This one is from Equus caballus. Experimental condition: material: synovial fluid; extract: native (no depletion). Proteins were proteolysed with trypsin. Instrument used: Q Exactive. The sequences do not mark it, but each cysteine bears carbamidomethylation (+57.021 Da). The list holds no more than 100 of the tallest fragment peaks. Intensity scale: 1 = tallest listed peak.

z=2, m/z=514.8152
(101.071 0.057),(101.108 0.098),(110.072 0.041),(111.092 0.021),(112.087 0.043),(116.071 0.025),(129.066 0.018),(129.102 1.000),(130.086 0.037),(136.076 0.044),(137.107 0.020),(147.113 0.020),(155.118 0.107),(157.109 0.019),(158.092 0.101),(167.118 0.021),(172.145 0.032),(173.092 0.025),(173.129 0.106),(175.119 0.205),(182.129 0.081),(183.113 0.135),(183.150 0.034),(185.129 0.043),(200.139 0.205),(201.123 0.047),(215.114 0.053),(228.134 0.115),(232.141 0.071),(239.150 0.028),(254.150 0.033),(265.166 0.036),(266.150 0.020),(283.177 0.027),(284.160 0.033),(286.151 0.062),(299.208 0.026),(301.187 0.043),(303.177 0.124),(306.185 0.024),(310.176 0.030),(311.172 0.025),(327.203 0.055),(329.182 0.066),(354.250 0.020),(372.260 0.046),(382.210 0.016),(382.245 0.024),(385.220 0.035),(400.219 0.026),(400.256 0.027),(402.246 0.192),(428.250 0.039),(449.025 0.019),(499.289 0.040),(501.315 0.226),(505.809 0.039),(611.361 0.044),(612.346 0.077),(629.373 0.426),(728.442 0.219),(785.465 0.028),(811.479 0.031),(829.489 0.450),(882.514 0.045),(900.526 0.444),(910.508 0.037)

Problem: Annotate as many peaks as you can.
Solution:
829.489,y8
900.526,y9
629.373,y6
501.315,y5
728.442,y7
175.119,y1
200.139,b2
402.246,y4
183.113,b2-NH3
303.177,y3
228.134,int(VQ)
173.129,int(TV-CO)
158.092,y1-NH3
101.108,a1
182.129,b2-H2O
612.346,y6-NH3
232.141,y2
329.182,int(TVQ)
286.151,y3-NH3
101.071,Imm-Q
327.203,int(VQV)
215.114,y2-NH3
201.123,int(TV)
372.260,a4
882.514,y9-H2O
301.187,b3
112.087,Imm-R-NH3
505.809,parent-H2O++
428.250,int(TVQV)
385.220,y4-NH3
284.160,b3-NH3
172.145,a2
811.479,y8-H2O
400.256,b4
283.177,b3-H2O
400.219,int(ATVQ)
311.172,int(TVQ-H2O)
173.092,int(AT)
382.245,b4-H2O
157.109,y1-H2O
129.066,int(AG)

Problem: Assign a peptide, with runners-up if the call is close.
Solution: KATVQVVAGR (confident)

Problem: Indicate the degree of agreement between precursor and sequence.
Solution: The deviation from the calculated m/z of 514.8142 is +2.0 ppm.

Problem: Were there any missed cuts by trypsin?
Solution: 1 in total, after K1.